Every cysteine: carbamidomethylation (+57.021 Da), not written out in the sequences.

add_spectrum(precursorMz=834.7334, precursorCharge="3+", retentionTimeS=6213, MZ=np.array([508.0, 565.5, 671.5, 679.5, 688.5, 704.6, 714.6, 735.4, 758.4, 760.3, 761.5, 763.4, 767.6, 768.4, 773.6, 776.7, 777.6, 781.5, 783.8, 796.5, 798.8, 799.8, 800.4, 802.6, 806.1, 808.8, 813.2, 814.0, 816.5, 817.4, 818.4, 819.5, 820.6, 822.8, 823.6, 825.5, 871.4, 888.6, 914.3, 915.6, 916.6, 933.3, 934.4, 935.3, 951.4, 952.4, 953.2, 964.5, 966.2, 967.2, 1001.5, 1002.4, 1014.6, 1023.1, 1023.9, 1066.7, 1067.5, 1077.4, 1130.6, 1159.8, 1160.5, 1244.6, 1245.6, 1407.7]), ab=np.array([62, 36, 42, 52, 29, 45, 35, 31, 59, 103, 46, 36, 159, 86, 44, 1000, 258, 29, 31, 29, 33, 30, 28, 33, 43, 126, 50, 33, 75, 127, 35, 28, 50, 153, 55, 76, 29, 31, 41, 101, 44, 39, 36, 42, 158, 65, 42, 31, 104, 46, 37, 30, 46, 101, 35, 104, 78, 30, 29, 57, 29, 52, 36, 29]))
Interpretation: SPWSNTYDPPLDDGTLPSDRLR
Estimated confidence: high
Modifications: none
Formula: C109H164N30O38
Calculated mass: 2501.1823 Da
Mass error: -1.6 ppm
Matched intensity: 43%
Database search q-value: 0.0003
Order not shown by the fragments: S1-P2, Y7-D8, G14-R22
Fragment assignments:
- 1014.6: y9
- 1244.6: y11
- 679.5: y12(2+)
- 776.7: y14(2+)
- 915.6: y16(2+)
- 966.2: y17(2+)
- 1023.1: y18(2+)
- 1066.7: y19(2+)
- 1159.8: y20(2+)
- 951.4: b8
- 767.6: y14-H2O(2+) or y20-H2O(3+)
- 952.4: b8 isotope
- 1245.6: y11 isotope

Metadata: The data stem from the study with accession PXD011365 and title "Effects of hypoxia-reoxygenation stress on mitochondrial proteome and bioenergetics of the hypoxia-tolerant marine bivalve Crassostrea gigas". Derived from Magallana gigas. Sample conditions: material: gill mitochondria; extract: phosphoprotein-enriched mitochondrial proteins. The protein sample was treated with trypsin for digestion. MS2 fragmentation method: CID. MS2 resolution: low (0.5 m/z tolerance).